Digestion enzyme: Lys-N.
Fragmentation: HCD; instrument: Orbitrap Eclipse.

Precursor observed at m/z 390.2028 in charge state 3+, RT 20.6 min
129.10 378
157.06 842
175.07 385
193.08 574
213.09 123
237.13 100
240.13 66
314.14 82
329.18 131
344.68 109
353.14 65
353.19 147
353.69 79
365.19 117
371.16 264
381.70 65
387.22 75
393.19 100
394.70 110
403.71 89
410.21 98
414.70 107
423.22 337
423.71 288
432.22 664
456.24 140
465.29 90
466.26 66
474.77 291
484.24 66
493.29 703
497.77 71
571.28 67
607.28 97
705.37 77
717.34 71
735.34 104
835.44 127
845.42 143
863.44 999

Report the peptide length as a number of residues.
It has 11 residues.

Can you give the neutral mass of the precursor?
1167.587 Da, the result of (m/z minus 1.00728) times 3.

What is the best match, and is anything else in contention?
- KQVHPDTGISS	almost certain

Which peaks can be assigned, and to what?
  863.44 b8
  493.29 b4
  432.22 b8++
  193.08 y2
  175.07 y2-H2O
  423.22 b8-H2O++
  423.71 b8-NH3++
  371.16 int(PDTG)
  353.19 b6++
  845.42 b8-H2O
  835.44 a8
  213.09 int(PD)
  365.19 int(QVH)
  394.70 b7-H2O++
  344.68 b6-NH3++
  237.13 int(VH)
  465.29 a4
  403.71 b7++
  314.14 int(PDT)
  705.37 b6
  571.28 int(PDTGIS)
  484.24 int(PDTGI)
  240.13 b2-NH3

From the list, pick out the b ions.
b4, b6, b7 and b8.

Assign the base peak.
m/z 863.44 represents b8, namely the first 8 residues (KQVHPDTG), charge 1+.

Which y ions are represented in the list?
y2.

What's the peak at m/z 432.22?
The peak at m/z 432.22 is the ion b8++, which here means the first 8 residues (KQVHPDTG), charge 2+.